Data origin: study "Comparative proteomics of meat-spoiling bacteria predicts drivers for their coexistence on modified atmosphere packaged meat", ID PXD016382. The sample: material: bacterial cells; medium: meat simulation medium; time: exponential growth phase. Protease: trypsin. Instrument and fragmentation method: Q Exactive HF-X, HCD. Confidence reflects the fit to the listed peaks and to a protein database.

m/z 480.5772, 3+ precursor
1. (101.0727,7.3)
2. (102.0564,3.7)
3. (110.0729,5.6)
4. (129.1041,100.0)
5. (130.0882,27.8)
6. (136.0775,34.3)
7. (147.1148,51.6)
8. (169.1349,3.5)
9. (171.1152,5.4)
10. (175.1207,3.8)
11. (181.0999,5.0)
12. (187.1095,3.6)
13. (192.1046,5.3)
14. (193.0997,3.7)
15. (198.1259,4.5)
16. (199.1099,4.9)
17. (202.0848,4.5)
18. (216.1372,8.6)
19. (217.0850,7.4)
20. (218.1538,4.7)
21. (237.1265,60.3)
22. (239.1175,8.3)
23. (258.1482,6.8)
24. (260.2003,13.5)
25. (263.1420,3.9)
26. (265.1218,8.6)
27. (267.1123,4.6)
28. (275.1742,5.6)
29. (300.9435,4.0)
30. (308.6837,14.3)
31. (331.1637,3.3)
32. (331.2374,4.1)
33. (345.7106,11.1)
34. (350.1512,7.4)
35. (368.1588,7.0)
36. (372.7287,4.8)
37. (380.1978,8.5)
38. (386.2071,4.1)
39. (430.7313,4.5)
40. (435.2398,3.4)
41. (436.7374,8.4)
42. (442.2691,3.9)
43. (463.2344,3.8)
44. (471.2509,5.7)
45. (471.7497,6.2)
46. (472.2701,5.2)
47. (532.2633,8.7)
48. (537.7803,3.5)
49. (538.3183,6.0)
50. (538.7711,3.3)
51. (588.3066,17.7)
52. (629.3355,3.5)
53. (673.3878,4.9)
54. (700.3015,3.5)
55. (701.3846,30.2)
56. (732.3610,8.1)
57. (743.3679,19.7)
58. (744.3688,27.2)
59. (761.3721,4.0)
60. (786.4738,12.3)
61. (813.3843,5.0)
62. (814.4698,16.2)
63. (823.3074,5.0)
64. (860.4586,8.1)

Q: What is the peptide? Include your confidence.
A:
1. TYTDVKDNVEQK	secure, 99%

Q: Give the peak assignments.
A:
| m/z | ion |
|---|---|
| 129.1041 | y1-H2O |
| 237.1265 | a2 |
| 147.1148 | y1 |
| 136.0775 | Y immonium |
| 130.0882 | y1-NH3 |
| 588.3066 | y10^2+ |
| 265.1218 | b2 |
| 732.3610 | y6 |
| 860.4586 | y7 |
| 101.0727 | Q immonium |
| 258.1482 | y2-NH3 |
| 471.7497 | y8-NH3^2+ |
| 275.1742 | y2 |
| 430.7313 | y7^2+ |
| 386.2071 | y3-H2O |
| 102.0564 | E immonium |
| 537.7803 | y9^2+ |